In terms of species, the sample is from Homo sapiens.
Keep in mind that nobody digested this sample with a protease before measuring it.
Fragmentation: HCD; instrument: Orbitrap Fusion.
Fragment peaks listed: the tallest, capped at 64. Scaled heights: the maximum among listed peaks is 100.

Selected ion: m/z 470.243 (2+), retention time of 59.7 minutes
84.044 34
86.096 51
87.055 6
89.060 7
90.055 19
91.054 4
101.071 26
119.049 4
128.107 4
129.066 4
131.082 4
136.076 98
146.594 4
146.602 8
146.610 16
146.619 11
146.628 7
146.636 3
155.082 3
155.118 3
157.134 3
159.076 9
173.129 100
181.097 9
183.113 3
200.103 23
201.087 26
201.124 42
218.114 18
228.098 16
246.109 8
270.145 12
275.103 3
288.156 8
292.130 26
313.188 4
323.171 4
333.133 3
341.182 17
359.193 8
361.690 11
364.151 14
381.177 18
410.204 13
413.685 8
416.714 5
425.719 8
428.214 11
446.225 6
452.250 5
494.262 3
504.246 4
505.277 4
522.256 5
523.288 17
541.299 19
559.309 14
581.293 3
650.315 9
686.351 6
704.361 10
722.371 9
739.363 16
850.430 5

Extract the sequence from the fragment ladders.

Precursor m/z = 470.243, charge = 2+, neutral mass = 938.471 Da.

y series, C-terminal end first, starting from the mass of water plus a proton (19.018):
y1 90.055: +71.037 = A
y2 218.114: +128.059 = Q
y3 381.177: +163.063 = Y
y4 494.262: +113.085 = L/I
y5 581.293: +87.031 = S
y7 739.363: +158.070 = tentatively A + S, or G + T, order unknown
From: last y ion; to: whole peptide (MH+); difference: 200.12 = tentatively L/I + S, or T + V, order unknown

b ions, from the N-terminus, starting at a proton (1.007):
b2 201.124: +200.117 = tentatively L/I + S, or T + V, order unknown
b3 288.156: +87.032 = S
b4 359.193: +71.037 = A
b5 446.225: +87.032 = S
b6 559.309: +113.084 = L/I
b7 722.371: +163.062 = Y
b8 850.430: +128.059 = Q
From the end of the b ladder to the whole peptide (MH+, less water): 71.04 = A

The steps fix <200.117>SASLYQA, where a mass stands for residues that they leave open. Read L as L or I.

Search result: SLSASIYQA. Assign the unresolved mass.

Gap 200.117 -> SL (200.116)
Total: 938.471 Da calculated, 938.471 Da from the precursor.

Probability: 99%
Marked peaks: 90.055: y1; 218.114: y2; 381.177: y3; 494.262: y4; 581.293: y5; 739.363: y7; 201.124: b2; 288.156: b3; 359.193: b4; 446.225: b5; 559.309: b6; 722.371: b7; 850.430: b8; 200.103: y2-H2O; 201.087: y2-NH3; 364.151: y3-NH3; 183.113: b2-H2O; 270.145: b3-H2O; 341.182: b4-H2O; 428.214: b5-H2O; 541.299: b6-H2O; 704.361: b7-H2O; 173.129: a2; 131.082: internal SA-CO; 159.076: internal SA; 228.098: internal SAS-H2O; 246.109: internal SAS; 292.130: internal YQ; 84.044: imm Q-NH3; 86.096: imm L/I; 101.071: imm Q; 136.076: imm Y